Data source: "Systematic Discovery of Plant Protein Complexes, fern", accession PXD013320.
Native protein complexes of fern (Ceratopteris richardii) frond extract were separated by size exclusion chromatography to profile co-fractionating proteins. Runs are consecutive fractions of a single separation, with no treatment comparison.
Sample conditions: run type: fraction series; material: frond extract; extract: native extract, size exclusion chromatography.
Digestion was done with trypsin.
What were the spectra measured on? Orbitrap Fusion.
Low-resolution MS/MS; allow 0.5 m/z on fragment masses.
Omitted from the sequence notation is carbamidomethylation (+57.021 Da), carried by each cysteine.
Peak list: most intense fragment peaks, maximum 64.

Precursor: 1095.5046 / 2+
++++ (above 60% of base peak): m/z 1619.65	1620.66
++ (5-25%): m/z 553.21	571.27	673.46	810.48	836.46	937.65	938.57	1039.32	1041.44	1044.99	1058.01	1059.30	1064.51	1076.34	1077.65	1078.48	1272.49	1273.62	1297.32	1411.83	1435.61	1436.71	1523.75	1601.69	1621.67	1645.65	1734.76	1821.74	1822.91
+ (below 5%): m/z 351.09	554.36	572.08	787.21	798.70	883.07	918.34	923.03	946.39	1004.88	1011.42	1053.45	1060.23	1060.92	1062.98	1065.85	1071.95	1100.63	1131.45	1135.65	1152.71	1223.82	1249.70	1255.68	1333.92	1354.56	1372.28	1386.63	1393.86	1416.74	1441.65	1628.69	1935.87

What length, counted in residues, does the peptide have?
Peptide length = 19 residues.

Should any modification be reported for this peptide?
No modification to report.

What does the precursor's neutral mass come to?
Evaluating 2 × (m/z − 1.00728) gives 2188.995 Da.

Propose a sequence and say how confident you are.
- PASISDPSYGDYTYQELQR (very high, 99%)

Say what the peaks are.
351.09  b4-18
553.21  b6-18
554.36  b6-18 isotope
571.27  b6
572.08  b6 isotope
673.46  y5
810.48  y13^2+
836.46  y6
918.34  b9
1011.42  y17^2+
1100.63  y8
1272.49  y10
1273.62  y10 isotope
1354.56  b13
1435.61  y11
1436.71  y11 isotope
1601.69  y13-18
1619.65  y13
1620.66  y13 isotope
1628.69  b15-17
1645.65  b15
1734.76  y14
1821.74  y15
1822.91  y15 isotope

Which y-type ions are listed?
y5, y6, y8, y10, y11, y13, y14, y15 and y17.

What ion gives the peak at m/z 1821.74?
The ion y15 gives the peak at m/z 1821.74; it corresponds to the last 15 residues (SDPSYGDYTYQELQR), charge 1+.

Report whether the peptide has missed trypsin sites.
It has none.